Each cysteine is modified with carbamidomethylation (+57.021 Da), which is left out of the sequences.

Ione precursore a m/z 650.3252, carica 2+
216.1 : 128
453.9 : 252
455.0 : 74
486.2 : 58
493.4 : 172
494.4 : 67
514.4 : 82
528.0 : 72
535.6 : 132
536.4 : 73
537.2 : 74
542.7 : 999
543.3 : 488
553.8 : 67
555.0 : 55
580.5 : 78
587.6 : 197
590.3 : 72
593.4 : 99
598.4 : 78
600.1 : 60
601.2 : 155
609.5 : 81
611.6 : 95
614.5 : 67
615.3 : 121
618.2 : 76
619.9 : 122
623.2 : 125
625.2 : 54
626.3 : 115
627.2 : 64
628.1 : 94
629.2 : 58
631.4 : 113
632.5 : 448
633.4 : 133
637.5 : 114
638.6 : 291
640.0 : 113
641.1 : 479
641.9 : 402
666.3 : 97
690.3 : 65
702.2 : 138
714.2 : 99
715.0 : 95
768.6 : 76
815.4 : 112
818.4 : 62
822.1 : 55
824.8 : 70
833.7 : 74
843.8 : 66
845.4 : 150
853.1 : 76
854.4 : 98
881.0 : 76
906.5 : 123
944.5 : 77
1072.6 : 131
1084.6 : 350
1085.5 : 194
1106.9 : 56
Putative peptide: TNPGDLTPDEIK
ID confidence: very high
Lower-ranked matches: none found
Molecular formula: C55H90N14O22
Monoisotopic mass: 1298.6354 Da
Precursor mass error: +0.3 ppm
Share of listed intensity explained: 30%
Bond coverage: 4 of 11
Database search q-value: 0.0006
Taxon: Ceratopteris richardii
Measured neutral mass: 1298.636 Da
Explained peaks: b2 (216.1), y4-H2O (486.2), y10^2 (542.7), b6 (598.4), y5 (601.2), prec-H2O^2 (641.1), y6 (702.2), y7 (815.4), y10 (1084.6), y10 isotope (1085.5)

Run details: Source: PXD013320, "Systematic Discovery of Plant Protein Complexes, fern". The sample was sourced from Ceratopteris richardii. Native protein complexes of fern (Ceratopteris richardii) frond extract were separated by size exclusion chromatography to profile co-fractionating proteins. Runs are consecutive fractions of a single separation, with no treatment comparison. Sample conditions: run type: fraction series; material: frond extract; extract: native extract, size exclusion chromatography. The proteins had been digested by trypsin. Instrument: Orbitrap Fusion. MS2 resolution: low (0.5 m/z tolerance).